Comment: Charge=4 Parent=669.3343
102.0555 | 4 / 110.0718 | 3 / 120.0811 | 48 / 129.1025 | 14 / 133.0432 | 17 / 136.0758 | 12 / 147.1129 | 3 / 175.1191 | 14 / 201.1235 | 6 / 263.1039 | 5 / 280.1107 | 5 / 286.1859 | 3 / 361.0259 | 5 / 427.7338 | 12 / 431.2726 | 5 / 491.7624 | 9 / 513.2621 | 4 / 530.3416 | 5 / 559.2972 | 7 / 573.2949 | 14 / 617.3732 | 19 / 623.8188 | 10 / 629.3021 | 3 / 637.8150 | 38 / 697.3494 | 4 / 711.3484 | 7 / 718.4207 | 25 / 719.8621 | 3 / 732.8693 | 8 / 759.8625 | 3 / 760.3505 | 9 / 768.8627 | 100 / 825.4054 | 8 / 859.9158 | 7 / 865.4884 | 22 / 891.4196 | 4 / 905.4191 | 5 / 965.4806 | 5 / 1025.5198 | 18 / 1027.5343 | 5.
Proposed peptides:
  RGGQALRDAGYEFDIC(cam)FTSVQKR	secure, 99%
Mods: carbamidomethylation on C16; Elemental formula: C115H180N36O36S; Monoisotopic mass: 2673.3082 Da; Precursor mass error: -0.0 ppm; Explained intensity: 82%; Bond coverage: 13 of 22; Protein: Phosphoglycerate mutase 1 (PGAM1, P18669); Taxon: Homo sapiens
Ion assignments:
102.0555 | 4 = imm E / 110.0718 | 3 = unassigned / 120.0811 | 48 = imm F / 129.1025 | 14 = unassigned / 133.0432 | 17 = imm C(cam) / 136.0758 | 12 = imm Y / 147.1129 | 3 = unassigned / 175.1191 | 14 = y1 / 201.1235 | 6 = unassigned / 263.1039 | 5 = internal FD / 280.1107 | 5 = unassigned / 286.1859 | 3 = y2-NH3 / 361.0259 | 5 = unassigned / 427.7338 | 12 = b8²⁺ / 431.2726 | 5 = y3 / 491.7624 | 9 = b10²⁺ / 513.2621 | 4 = y8²⁺ / 530.3416 | 5 = y4 / 559.2972 | 7 = unassigned / 573.2949 | 14 = b11²⁺ / 617.3732 | 19 = y5 / 623.8188 | 10 = unassigned / 629.3021 | 3 = b12-NH3²⁺ / 637.8150 | 38 = b12²⁺ / 697.3494 | 4 = unassigned / 711.3484 | 7 = b13²⁺ / 718.4207 | 25 = y6 / 719.8621 | 3 = unassigned / 732.8693 | 8 = unassigned / 759.8625 | 3 = b14-H2O²⁺ / 760.3505 | 9 = b14-NH3²⁺ / 768.8627 | 100 = b14²⁺ / 825.4054 | 8 = b15²⁺ / 859.9158 | 7 = unassigned / 865.4884 | 22 = y7 / 891.4196 | 4 = unassigned / 905.4191 | 5 = b16²⁺ / 965.4806 | 5 = unassigned / 1025.5198 | 18 = y8 / 1027.5343 | 5 = unassigned.

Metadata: The sample was sourced from Homo sapiens. Sample conditions: material: peripheral blood mononuclear cells; treatment: inflammatory stimulation; extract: cytoplasmic protein fraction; method: Q Exactive, shotgun LC-MS/MS. enzyme=trypsin. The method of fragmentation was HCD.